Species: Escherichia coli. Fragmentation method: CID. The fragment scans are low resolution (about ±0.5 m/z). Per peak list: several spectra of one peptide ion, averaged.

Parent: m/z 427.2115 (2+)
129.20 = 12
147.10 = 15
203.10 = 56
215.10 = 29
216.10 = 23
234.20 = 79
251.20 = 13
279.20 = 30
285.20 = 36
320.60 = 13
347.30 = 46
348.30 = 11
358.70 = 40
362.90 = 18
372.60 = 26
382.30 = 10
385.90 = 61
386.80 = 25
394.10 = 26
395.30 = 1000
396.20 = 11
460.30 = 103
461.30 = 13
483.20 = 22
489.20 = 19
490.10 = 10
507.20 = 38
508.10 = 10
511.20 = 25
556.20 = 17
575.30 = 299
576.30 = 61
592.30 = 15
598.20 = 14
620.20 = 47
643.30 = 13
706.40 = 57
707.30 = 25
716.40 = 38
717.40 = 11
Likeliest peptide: M(+15.99)MDLISK
ID confidence: good
Other candidates: none
Monoisotopic mass: 852.4085 Da
Cleavages seen: 6 of 6
Taxon: Escherichia coli
Order taken from the database: none
Interpreted peaks:
y1 147.10
y2 234.20
y3 347.30
y4 460.30
y5 575.30
y6 706.40
b3 394.10
b4 507.20
b5 620.20
b6 707.30
y4 M+1 461.30
b4 M+1 508.10
y5 M+1 576.30